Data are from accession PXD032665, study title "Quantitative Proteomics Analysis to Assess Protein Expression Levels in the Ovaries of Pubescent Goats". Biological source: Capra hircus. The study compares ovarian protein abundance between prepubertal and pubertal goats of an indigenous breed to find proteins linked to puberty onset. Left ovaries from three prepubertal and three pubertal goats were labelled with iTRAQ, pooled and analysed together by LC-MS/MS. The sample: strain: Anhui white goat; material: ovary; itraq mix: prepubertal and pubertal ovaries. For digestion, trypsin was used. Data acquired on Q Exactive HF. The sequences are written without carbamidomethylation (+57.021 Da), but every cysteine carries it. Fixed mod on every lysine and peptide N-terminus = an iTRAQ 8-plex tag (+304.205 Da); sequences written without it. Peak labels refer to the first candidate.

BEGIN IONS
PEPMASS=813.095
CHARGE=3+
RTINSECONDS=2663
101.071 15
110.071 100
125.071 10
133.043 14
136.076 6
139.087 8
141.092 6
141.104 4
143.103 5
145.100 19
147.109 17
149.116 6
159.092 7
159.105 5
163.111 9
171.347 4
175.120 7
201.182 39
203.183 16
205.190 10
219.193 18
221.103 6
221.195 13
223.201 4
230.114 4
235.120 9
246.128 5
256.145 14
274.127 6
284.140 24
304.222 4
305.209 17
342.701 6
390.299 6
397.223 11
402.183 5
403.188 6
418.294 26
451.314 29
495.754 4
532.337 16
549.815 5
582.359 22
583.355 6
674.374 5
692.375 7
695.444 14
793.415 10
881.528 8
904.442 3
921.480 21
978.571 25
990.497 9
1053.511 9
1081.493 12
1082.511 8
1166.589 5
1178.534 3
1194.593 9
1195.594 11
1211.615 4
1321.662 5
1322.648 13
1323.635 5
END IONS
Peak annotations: 451.314 [y1], 582.359 [y2], 695.444 [y3], 881.528 [y4], 978.571 [y5], 418.294 [b1], 532.337 [b2], 692.375 [b3], 793.415 [b4], 921.480 [b5], 1081.493 [b6], 1194.593 [b7], 1322.648 [b8], 549.815 [y6-NH3 2+], 904.442 [b5-NH3], 390.299 [a1], 1053.511 [a6], 1166.589 [a7], 230.114 [TQ internal], 235.120 [HP internal], 256.145 [PW-CO internal], 284.140 [PW internal], 397.223 [PWL internal], 402.183 [QCL internal], 101.071 [immonium Q], 110.071 [immonium H], 133.043 [immonium C(cam)], 159.092 [immonium W], 1195.594 [b7 iso1]
Call: LNCTQCLQHPWLMK
Confidence: confident, 99%
Alternative assignments: none found
Mods: only the fixed ones | Theoretical neutral mass: 2436.2690 Da | Intensity explained: 60% | Bonds covered: 13 of 13 | Protein match: Myosin light chain kinase, smooth muscle (MYLK, A0A452ET89) | Residues: 1679-1692 | Precursor neutral mass: 2436.263 Da | Stretches of unproven order: none